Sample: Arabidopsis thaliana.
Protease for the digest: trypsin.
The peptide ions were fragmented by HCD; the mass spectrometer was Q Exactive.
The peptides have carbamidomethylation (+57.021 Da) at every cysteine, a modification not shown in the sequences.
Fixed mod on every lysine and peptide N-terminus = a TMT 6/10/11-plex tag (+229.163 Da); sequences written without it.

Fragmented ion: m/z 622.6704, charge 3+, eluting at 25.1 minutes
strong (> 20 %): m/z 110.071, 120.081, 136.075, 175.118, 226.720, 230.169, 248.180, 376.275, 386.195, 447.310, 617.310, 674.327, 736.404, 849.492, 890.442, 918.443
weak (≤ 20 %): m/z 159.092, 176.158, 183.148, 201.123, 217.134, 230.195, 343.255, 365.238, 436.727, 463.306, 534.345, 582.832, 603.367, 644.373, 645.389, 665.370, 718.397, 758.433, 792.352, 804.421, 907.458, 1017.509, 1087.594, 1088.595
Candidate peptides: {"NSGEGPFVLDSSAK": 0.99}
Molecular formula: C76[13C]8H134N18[15N]2O27; Calculated mass: 1864.9936 Da; Matched intensity: 48%; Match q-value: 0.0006; Measured neutral mass: 1864.989 Da
Peak assignments: 674.33 b5+, 230.17 cleaved tag, 918.44 b7+, 376.28 y1+, 736.40 y5+, 447.31 y2+, 120.08 immonium F, 617.31 b4+, 849.49 y6+, 534.35 y3+, 1017.51 b8+, 718.40 y12++, 603.37 y4-H2O+